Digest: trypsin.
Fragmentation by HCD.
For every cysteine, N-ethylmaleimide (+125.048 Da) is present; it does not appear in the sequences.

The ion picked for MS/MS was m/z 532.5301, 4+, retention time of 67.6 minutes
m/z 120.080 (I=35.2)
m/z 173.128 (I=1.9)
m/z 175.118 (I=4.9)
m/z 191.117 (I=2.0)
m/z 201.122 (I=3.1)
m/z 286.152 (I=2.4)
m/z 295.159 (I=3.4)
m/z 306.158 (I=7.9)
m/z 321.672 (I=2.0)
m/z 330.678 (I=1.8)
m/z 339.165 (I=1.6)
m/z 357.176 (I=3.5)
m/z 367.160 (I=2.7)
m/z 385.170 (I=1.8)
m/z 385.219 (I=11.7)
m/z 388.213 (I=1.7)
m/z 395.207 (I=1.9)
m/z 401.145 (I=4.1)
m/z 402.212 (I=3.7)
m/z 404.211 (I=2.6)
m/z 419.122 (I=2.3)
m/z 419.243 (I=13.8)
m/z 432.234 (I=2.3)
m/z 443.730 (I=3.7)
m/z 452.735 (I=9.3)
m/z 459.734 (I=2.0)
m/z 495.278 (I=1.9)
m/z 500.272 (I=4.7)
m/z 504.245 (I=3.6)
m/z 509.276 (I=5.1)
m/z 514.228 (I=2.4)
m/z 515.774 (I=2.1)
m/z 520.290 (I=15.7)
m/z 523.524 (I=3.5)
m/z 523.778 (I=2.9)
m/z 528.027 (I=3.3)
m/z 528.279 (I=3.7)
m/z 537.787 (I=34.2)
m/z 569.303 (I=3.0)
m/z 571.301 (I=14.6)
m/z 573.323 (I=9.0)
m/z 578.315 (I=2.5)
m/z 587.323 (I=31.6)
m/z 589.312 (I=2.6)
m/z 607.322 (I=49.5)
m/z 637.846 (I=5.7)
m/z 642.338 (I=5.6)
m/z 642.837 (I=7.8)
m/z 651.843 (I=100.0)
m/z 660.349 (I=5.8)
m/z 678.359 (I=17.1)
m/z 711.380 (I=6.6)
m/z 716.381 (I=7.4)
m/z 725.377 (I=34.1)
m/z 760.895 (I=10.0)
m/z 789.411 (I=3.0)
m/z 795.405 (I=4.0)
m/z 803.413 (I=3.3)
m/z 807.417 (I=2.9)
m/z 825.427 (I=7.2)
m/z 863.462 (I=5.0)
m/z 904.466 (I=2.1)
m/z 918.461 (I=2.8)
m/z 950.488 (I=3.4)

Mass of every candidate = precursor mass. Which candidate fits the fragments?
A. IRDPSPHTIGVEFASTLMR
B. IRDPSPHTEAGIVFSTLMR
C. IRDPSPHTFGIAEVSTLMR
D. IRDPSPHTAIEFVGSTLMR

The answer is A.

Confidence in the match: confident, 99%
Ion assignments: 120.080 imm F, 175.118 y1, 295.159 y5-H2O^2+, 306.158 y2, 330.678 y6-H2O^2+, 385.219 b3, 402.212 b7^2+, 404.211 y7-H2O^2+, 419.243 y3, 443.730 b8-H2O^2+, 452.735 b8^2+, 500.272 b9-H2O^2+, 509.276 b9^2+, 520.290 y4, 528.027 p-H2O^4+, 528.279 p-NH3^4+, 537.787 b10^2+, 569.303 b5, 578.315 b11-H2O^2+, 587.323 b11^2+, 589.312 y5-H2O, 607.322 y5, 642.837 b12-H2O^2+, 651.843 b12^2+, 660.349 y6-H2O, 678.359 y6, 725.377 b13^2+, 760.895 b14^2+, 795.405 b15-H2O^2+, 803.413 b7, 807.417 y7-H2O, 825.427 y7, 904.466 b8